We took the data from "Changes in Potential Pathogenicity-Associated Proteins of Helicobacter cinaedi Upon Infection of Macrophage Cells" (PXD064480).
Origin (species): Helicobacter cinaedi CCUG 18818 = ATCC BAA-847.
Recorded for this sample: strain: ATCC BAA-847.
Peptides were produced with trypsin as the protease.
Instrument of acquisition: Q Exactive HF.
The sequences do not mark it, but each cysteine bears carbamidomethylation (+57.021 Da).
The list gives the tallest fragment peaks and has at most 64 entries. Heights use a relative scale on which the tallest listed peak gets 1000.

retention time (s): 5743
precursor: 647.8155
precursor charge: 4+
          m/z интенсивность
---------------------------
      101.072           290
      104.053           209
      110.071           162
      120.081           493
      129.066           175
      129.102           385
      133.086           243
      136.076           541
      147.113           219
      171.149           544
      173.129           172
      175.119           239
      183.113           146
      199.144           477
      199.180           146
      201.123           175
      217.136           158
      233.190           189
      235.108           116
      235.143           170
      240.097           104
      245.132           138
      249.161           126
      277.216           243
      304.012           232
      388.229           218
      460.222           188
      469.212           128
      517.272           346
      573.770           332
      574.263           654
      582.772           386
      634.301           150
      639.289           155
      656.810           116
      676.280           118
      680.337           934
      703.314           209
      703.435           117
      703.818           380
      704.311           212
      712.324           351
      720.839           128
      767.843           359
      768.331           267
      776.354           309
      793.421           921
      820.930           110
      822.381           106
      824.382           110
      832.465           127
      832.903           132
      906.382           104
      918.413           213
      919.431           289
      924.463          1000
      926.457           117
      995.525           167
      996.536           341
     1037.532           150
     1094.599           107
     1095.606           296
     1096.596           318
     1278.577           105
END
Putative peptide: QVEEHYHLAGMQQIMLYENVR (very likely)
Chemical formula: C113H174N32O34S2
Theoretical neutral mass: 2587.2312 Da
Precursor error: +0.7 ppm
Matched intensity: 55%
Source protein: HAD superfamily hydrolase (HCBAA847_1292, A0AAI8MMN8)
Measured neutral mass: 2587.233 Da
Order not shown by the fragments: Q1-G10, M11-Q12, N19-V20
Identified fragments: 924.46: y7; 680.34: y5; 793.42: y6; 574.26: b10-NH3²⁺; 136.08: immonium Y; 582.77: b10²⁺; 703.82: b12-NH3²⁺; 767.84: b13-NH3²⁺; 712.32: b12²⁺; 517.27: y4; 573.77: b10-H2O²⁺; 776.35: b13²⁺; 101.07: a1; 768.33: b6-H2O; 175.12: y1; 388.23: y3; 703.31: b12-H2O²⁺; 104.05: immonium M; 129.07: int AG; 110.07: immonium H; 217.14: int IM-CO; 639.29: b11-H2O²⁺; 1037.53: y8; 245.13: int IM; 832.90: b14²⁺; 824.38: b14-NH3²⁺; 906.38: b7-NH3